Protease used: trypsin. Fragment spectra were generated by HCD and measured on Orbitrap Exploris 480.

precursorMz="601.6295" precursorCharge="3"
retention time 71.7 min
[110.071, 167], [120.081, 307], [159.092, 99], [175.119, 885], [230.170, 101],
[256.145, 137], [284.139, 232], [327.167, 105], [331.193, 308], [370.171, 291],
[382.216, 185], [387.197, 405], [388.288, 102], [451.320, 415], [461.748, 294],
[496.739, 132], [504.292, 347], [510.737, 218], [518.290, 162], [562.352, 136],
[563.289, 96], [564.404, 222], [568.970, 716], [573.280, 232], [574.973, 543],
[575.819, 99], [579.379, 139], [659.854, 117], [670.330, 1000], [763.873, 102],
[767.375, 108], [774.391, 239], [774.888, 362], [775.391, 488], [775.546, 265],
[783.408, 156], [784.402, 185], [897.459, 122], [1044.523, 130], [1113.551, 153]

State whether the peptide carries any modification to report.
Yes. What should be reported: a TMTpro tag on the N-terminus and phosphorylation on S3.

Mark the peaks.
120.081  Imm-F
159.092  Imm-W
175.119  y1+
256.145  int. PW-CO
284.139  int. PW
331.193  b3-H3PO4++
370.171  y3-NH3+
387.197  y3+
461.748  b5-H3PO4++
510.737  b5++
518.290  b6-H3PO4++
568.970  precursor-H3PO4+++
573.280  y4+
659.854  b8-H3PO4++
670.330  y5+
783.408  y6+
897.459  y7+
1044.523  y8+
1113.551  y9-H3PO4+

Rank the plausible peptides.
{"[+304.2071]-RMS[+79.9663]FNLPWPDR": "near certain, 99%"}

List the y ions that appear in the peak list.
y1, y3, y4, y5, y6, y7 and y8.

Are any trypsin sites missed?
Number missed: 1, directly after R1.

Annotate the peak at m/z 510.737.
The peak at m/z 510.737 belongs to b5++, i.e. the first 5 residues (RMSFN), charge 2+.